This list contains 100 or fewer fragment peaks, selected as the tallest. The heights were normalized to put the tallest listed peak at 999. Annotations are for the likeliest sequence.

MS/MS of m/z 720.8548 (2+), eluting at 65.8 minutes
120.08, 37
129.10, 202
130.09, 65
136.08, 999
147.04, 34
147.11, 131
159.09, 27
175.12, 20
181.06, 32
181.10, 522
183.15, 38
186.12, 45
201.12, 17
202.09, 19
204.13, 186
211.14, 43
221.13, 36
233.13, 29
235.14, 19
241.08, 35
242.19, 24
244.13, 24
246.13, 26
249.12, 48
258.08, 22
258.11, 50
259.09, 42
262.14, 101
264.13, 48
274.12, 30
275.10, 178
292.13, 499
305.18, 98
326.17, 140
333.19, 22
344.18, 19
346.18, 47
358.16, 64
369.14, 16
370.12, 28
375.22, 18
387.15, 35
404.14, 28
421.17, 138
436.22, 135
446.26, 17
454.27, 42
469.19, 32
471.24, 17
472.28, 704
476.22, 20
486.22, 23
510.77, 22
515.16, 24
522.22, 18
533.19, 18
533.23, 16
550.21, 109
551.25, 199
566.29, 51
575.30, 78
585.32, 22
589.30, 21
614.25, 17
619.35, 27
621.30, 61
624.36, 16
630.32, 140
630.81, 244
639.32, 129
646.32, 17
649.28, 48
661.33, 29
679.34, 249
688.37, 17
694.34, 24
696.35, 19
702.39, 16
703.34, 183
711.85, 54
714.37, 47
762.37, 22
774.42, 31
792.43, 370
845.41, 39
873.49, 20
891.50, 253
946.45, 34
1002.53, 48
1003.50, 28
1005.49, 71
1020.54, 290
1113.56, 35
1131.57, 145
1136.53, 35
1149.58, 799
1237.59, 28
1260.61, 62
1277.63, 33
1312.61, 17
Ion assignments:
ion	m/z
y1 +K	147.11
y2 +G	204.13
y3 +T	305.18
y4 +M	436.22
y5 +D	551.25
y6 +K	679.34
y7 +L	792.43
y8 +V	891.50
y9 +E	1020.54
y9++	510.77
y10 +E	1149.58
y10++	575.30
y11 +Q	1277.63
y11++	639.32
b2 +YQ	292.13
b3 +E	421.17
b4 +E	550.21
b5 +V	649.28
b6 +L	762.37
b8 +KD	1005.49
b9 +M	1136.53
b10 +T	1237.59
y1-H2O	129.10
y1-NH3	130.09
y2-H2O	186.12
y5-H2O	533.23
y6-H2O	661.33
y7-H2O	774.42
y8-H2O	873.49
y9-H2O	1002.53
y9-NH3	1003.50
y10-H2O	1131.57
y10-H2O++	566.29
y11-NH3	1260.61
y11-H2O++	630.32
y11-NH3++	630.81
b2-H2O	274.12
b2-NH3	275.10
b3-NH3	404.14
b4-NH3	533.19
a2	264.13
a4	522.22
precursor-H2O++	711.85
internal EE-H2O	241.08
internal LK	242.19
internal KD	244.13
internal QE	258.11
internal EE	259.09
internal EEV	358.16
internal QEE-H2O	369.14
internal QEE	387.15
internal EEVL	471.24
internal KDMT	476.22
internal QEEV	486.22
imm Y	136.08
Peptide matches:
1) YQEEVLKDMTGK - secure, 99%
Monoisotopic mass: 1439.6966 Da | Mass error: -1.1 ppm | Explained intensity: 71% | Bonds covered: 11 of 11

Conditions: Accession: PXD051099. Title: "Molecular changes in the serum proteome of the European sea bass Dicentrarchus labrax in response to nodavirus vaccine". The biological material was derived from Dicentrarchus labrax. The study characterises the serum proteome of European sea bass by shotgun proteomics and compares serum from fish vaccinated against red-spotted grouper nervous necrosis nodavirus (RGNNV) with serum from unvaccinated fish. Sample details: material: blood serum. The proteins underwent trypsin digestion. Recorded on Orbitrap Exploris 480.